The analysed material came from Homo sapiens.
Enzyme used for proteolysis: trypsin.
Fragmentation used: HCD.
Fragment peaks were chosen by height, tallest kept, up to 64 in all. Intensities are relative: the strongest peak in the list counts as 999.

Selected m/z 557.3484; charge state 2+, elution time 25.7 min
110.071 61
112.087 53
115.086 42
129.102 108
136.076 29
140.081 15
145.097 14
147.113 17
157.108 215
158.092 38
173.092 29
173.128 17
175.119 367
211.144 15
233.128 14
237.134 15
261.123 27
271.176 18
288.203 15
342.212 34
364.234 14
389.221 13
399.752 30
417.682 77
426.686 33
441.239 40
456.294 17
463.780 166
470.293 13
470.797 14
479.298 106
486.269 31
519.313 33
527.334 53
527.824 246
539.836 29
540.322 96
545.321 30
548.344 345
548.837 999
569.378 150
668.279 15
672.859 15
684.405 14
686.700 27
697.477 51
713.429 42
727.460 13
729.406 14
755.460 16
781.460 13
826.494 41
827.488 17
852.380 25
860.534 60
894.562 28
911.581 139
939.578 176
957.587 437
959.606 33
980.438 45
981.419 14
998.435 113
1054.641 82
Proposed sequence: RPYKPIALR
Match confidence: high, 99%
Chemical formula: C52H88N16O11 | Bonds covered: 7 of 8 | Source protein: Metastasis-associated protein MTA1 (MTA1, Q13330) | Position in protein: 683-691 | Measured neutral mass: 1112.682 Da | Residues whose order the peaks leave open: P5-I6
Fragment ions: [(175.119, "y(1)"), (288.203, "y(2)"), (569.378, "y(5)"), (697.477, "y(6)"), (860.534, "y(7)"), (957.587, "y(8)"), (479.298, "y(8)^2"), (545.321, "b(4)"), (755.460, "b(6)"), (826.494, "b(7)"), (939.578, "b(8)"), (470.293, "b(8)^2"), (157.108, "y(1)-H2O"), (158.092, "y(1)-NH3"), (271.176, "y(2)-NH3"), (342.212, "y(3)-NH3"), (237.134, "b(2)-NH3"), (727.460, "a(6)"), (911.581, "a(8)"), (548.344, "precursor-H2O^2"), (548.837, "precursor-NH3^2"), (211.144, "int(PI)"), (233.128, "int(PY-CO)"), (261.123, "int(PY)"), (389.221, "int(PYK)"), (486.269, "int(PYKP)"), (112.087, "Imm-R-NH3"), (136.076, "Imm-Y"), (470.797, "b(8)^2 iso1")]